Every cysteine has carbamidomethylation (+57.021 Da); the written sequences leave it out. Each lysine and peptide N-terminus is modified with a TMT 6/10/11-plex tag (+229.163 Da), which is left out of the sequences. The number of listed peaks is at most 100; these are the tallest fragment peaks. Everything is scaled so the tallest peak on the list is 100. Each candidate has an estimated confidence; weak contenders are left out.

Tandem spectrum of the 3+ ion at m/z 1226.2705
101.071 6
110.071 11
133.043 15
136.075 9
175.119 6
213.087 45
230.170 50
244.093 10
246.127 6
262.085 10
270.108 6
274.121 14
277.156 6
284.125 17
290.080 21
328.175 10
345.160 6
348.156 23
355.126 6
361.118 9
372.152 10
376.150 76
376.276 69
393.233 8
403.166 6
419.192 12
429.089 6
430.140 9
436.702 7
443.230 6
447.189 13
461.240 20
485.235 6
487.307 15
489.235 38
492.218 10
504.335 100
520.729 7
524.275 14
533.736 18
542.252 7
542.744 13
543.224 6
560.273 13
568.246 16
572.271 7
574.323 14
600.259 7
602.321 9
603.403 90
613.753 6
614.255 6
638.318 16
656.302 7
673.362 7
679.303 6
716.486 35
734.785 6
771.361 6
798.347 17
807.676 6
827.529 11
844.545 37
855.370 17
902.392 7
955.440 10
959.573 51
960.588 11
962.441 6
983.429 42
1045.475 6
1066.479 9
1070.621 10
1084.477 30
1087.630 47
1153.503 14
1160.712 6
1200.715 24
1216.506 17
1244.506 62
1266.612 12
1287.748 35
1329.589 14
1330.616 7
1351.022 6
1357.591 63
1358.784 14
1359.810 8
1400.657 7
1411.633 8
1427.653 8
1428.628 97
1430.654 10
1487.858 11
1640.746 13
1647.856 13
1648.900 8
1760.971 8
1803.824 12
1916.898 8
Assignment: YMNCGQTCIAPDYILCEASLQDQIVQK
Chance of being right: 0.99
Modified residues: only the fixed ones
Molecular formula: C152[13C]8H256N38[15N]2O50S4
Error: +2.3 ppm
Matched intensity: 72%
Backbone bonds with an ion: 21 of 26
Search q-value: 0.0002
Protein match: Aldehyde dehydrogenase family 3 member A2 (Aldh3a2, A0A8I6AF13)
Residues: 311-337
Species: Rattus norvegicus
Order not shown by the fragments: P11-L15, C16-E17
Marked peaks: y2 (504.335), b10 (1428.628), y3 (603.403), PDY internal (376.150), y1 (376.276), b9 (1357.591), b8 (1244.506), y6 (959.573), tag ion (230.170), y7 (1087.630), PD internal (213.087), b6 (983.429), PDYI internal (489.235), y5 (844.545), y9 (1287.748), y4 (716.486), b7 (1084.477), y8 (1200.715), CE internal (290.080), b5 (855.370), APD internal (284.125), a8 (1216.506), b4 (798.347), b3 (638.318), y2-NH3 (487.307), imm. C(cam) (133.043), a9 (1329.589), y10 (1358.784), CI internal (274.121), b2 (524.275), y12 (1647.856), APDY internal (447.189), QD internal (244.093), QDQ internal (372.152), TC internal (262.085), CEA internal (361.118), imm. Y (136.075), PDYIL internal (602.321), b1 (393.233), YI internal (277.156), imm. Q (101.071), LCE internal (403.166), CIA internal (345.160), LQDQ internal (485.235), CI-CO internal (246.127)

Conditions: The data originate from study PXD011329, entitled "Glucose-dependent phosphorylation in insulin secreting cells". The analysed material came from Rattus norvegicus. Conditions of this sample: strain: INS-1E; material: cell lysate; medium: Krebs-Ringer bicarbonate HEPES buffer; extract: TiO2 phosphopeptide-enriched; multiplexed conditions: high glucose 16.7 mM and low glucose 2.5 mM at 5, 30 and 60 min. Enzymatic digestion was performed using trypsin. The peptides were measured on LTQ Orbitrap Elite.